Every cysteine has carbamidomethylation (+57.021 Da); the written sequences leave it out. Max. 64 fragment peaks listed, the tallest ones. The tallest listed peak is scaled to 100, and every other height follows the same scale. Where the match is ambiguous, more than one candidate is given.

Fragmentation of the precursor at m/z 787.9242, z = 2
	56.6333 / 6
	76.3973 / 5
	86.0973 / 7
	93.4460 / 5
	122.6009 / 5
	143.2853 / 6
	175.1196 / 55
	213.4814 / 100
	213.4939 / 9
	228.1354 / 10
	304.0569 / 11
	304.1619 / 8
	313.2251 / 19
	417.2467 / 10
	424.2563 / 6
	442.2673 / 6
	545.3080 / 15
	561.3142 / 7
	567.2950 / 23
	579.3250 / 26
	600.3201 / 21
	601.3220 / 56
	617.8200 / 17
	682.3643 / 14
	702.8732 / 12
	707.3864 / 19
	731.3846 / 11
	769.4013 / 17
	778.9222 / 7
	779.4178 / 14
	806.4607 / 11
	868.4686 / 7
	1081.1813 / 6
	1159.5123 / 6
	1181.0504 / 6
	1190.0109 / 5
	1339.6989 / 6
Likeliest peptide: LGGLTHQVSHQLER
Confidence in the match: very high, 99%
Theoretical neutral mass: 1573.8325 Da
Intensity explained: 53%
Bond coverage: 13 of 13
Taxon: Cryptococcus neoformans
Neutral mass: 1573.834 Da
Order not fixed by the main ion series: none
Fragment ions:
y1	175.1196
y2	304.1619
y3	417.2467
y4	545.3080
y5	682.3643
y6	769.4013
y7	868.4686
y9(2+)	567.2950
y10(2+)	617.8200
y12(2+)	702.8732
y13(2+)	731.3846
b3	228.1354
b5	442.2673
b6	579.3250
b7	707.3864
b8	806.4607
b5-H2O	424.2563
b6-H2O	561.3142
parent-H2O(2+)	778.9222
parent-NH3(2+)	779.4178
Imm-L/I	86.0973

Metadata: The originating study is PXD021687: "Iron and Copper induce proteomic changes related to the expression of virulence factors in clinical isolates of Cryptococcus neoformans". The sample originates from Cryptococcus neoformans VNI. Conditions of this sample: strain: clinical isolate 2807 (VNI); material: cytoplasmic protein extract of yeast cells; medium: minimal medium. The protease used was trypsin. Run on Q Exactive HF.